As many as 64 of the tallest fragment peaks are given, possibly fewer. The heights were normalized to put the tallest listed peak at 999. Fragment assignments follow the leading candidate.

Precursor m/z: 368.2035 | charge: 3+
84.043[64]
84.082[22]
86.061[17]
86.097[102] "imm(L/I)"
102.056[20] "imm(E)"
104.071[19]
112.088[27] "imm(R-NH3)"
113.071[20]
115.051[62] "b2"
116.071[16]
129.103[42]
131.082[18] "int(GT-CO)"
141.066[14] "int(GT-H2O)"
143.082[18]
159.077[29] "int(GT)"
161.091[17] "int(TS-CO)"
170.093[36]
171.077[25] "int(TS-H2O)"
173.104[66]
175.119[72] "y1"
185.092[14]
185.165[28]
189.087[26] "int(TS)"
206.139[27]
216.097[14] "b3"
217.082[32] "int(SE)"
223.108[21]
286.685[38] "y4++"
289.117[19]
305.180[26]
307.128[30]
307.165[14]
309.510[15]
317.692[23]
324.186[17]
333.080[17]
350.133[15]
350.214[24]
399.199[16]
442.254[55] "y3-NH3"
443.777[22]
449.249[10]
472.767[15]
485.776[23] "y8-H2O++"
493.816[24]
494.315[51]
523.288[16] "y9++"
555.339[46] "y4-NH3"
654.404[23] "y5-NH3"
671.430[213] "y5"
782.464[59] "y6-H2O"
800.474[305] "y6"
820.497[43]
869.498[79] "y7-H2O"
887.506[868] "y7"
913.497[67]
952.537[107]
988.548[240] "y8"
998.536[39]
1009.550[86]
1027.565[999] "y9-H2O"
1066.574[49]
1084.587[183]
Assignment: GGTSEVIQRR
P(correct): 0.99
Also possible: none
Elemental formula: C44H79N17O16
Monoisotopic mass: 1101.5891 Da
Precursor mass error: -0.4 ppm
Bond coverage: 7 of 9
Protein match: Paired amphipathic helix protein Sin3b (SIN3B, O75182)

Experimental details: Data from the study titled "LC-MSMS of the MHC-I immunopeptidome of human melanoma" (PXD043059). In terms of species, the sample is from Homo sapiens. Sample conditions: extract: MHC class I immunoprecipitated peptides. A protease was not used on the sample before the peptides were measured. The mass spectrometer used for acquisition was orbitrap.